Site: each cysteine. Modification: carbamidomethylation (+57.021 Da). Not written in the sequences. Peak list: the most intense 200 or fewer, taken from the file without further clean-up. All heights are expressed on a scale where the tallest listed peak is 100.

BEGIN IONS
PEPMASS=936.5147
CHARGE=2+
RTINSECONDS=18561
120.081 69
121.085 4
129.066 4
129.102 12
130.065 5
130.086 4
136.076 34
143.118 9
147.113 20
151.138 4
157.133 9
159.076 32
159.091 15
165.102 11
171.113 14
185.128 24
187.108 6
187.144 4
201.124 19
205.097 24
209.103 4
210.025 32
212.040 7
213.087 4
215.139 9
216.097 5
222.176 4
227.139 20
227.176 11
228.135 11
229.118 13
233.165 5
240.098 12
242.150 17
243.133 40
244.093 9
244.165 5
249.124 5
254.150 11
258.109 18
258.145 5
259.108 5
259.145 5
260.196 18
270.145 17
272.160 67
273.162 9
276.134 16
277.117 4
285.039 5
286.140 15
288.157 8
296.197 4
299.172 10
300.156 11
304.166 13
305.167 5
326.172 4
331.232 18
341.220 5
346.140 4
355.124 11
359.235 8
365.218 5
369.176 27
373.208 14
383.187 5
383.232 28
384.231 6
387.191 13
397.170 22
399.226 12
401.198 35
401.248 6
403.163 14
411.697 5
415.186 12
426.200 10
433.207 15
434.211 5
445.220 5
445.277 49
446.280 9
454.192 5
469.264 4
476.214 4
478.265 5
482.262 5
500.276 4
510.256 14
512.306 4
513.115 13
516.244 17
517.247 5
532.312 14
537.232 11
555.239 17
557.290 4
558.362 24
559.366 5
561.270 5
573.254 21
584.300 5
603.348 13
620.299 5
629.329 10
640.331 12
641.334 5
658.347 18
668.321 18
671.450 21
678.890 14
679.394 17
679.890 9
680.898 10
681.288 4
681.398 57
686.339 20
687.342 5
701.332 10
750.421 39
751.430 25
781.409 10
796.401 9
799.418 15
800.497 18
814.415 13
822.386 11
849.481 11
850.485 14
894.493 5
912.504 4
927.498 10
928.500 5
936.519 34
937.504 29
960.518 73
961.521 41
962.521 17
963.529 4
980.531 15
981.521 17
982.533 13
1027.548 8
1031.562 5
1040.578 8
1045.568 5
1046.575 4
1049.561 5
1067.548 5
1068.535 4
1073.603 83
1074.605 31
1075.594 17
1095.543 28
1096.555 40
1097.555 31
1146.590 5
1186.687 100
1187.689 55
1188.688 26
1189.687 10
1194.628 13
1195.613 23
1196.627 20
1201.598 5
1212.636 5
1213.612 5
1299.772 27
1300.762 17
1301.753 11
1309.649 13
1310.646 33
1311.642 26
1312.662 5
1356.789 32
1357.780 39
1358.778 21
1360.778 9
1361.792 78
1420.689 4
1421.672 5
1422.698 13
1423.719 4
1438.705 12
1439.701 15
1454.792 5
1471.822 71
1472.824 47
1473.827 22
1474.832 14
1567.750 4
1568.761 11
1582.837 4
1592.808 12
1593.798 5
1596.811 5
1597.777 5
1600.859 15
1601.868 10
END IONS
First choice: TGLEN[Deamidated]GILLCELLNAIK
Probability: 0.99
Molecular formula: C82H142N20O27S
Calculated mass: 1871.0074 Da
Share of listed intensity explained: 41%
Backbone bonds with an ion: 15 of 16
Protein: LIM and calponin homology domains-containing protein 1 (LIMCH1, Q9UPQ0)
Protein positions: 46-62
Species: Homo sapiens
Residues whose order the peaks leave open: T1-G2
Identified fragments: [(129.102, "y1-H2O"), (130.086, "y1-NH3"), (147.113, "y1"), (159.076, "b2"), (244.165, "a3"), (254.150, "b3-H2O"), (260.196, "y2"), (272.160, "b3"), (273.162, "b3 iso1"), (286.140, "internal-N[Deamidated]GI"), (299.172, "internal-LNA"), (300.156, "internal-GLE"), (331.232, "y3"), (341.220, "internal-LLN"), (373.208, "a4"), (383.187, "b4-H2O"), (399.226, "internal-N[Deamidated]GIL"), (401.198, "b4"), (403.163, "internal-LCE"), (445.277, "y4"), (446.280, "y4 iso1"), (555.239, "b6-H2O"), (558.362, "y5"), (559.366, "y5 iso1"), (573.254, "b6"), (668.321, "b7-H2O"), (671.450, "y6"), (678.890, "y12++"), (679.394, "y12++ iso1"), (679.890, "y12++ iso2"), (686.339, "b7"), (687.342, "b7 iso1"), (781.409, "b8-H2O"), (799.418, "b8"), (800.497, "y7"), (894.493, "b9-H2O"), (912.504, "b9"), (927.498, "p-H2O++"), (960.518, "y8"), (961.521, "y8 iso1"), (962.521, "y8 iso2"), (963.529, "y8 iso3"), (1073.603, "y9"), (1074.605, "y9 iso1"), (1186.687, "y10"), (1187.689, "y10 iso1"), (1188.688, "y10 iso2"), (1189.687, "y10 iso3"), (1299.772, "y11"), (1356.789, "y12"), (1454.792, "y13-NH3"), (1471.822, "y13"), (1472.824, "y13 iso1"), (1473.827, "y13 iso2"), (1474.832, "y13 iso3"), (1582.837, "y14-H2O"), (1600.859, "y14"), (1601.868, "y14 iso1")]

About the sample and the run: Sample: Homo sapiens. The sample: material: cells; time: 2 h chase. The protein sample was treated with trypsin for digestion. Ion dissociation was performed by HCD.